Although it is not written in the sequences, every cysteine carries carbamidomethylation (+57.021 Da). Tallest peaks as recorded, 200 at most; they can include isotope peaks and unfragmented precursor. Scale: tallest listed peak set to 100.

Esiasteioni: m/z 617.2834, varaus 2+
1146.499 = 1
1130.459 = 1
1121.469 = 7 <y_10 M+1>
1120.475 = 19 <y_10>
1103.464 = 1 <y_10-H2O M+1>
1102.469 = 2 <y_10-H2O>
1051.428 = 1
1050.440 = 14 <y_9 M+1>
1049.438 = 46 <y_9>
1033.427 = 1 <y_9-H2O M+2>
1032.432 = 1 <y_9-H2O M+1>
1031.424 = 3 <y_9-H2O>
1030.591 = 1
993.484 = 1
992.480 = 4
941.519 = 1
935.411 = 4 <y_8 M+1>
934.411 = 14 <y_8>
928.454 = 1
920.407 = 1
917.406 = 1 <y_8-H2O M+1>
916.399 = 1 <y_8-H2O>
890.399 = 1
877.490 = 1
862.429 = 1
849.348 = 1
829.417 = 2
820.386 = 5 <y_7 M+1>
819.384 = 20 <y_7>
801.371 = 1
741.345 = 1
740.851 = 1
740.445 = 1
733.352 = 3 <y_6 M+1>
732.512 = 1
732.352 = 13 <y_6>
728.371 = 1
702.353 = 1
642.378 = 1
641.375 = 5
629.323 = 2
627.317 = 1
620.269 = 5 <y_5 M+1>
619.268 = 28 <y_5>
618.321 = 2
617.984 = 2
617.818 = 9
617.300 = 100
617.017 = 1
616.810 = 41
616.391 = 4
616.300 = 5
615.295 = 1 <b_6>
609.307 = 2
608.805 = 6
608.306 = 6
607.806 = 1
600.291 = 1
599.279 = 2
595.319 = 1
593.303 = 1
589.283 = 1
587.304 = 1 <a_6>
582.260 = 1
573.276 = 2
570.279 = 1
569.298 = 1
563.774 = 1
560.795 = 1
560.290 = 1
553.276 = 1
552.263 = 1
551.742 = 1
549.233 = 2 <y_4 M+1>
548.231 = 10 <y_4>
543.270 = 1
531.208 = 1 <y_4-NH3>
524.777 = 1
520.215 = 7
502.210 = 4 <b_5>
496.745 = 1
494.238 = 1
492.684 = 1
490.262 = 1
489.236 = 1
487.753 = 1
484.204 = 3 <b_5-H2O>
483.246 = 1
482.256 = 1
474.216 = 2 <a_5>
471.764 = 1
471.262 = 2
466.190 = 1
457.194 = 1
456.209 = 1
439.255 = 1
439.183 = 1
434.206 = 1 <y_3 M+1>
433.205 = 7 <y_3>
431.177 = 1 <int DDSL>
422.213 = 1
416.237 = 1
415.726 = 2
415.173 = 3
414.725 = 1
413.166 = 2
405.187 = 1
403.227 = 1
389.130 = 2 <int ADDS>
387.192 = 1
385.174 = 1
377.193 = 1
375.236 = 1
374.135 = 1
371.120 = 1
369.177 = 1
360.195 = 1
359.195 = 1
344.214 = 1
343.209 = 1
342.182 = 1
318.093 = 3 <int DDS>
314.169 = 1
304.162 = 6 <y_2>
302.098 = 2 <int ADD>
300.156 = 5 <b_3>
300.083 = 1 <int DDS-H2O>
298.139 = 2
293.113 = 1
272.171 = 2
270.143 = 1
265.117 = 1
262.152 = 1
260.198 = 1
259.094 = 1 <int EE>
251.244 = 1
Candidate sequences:
* LADDSLADEER (high, 99%)
Molecular formula: C49H80N14O23
Precursor mass error: +0.1 ppm
Matched intensity: 46%
Bonds covered: 9 of 10
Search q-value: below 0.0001
Protein match: Uncharacterized protein (MXAN_0572, Q1DET2)
Residues: 190-200
Organism: Myxococcus xanthus
Neutral mass: 1232.552 Da

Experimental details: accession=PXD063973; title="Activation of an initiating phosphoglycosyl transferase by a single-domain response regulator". The sample was obtained from Myxococcus xanthus DK 1622. For digestion, trypsin was used. Mass spectrometer Orbitrap Exploris 480, fragmentation HCD.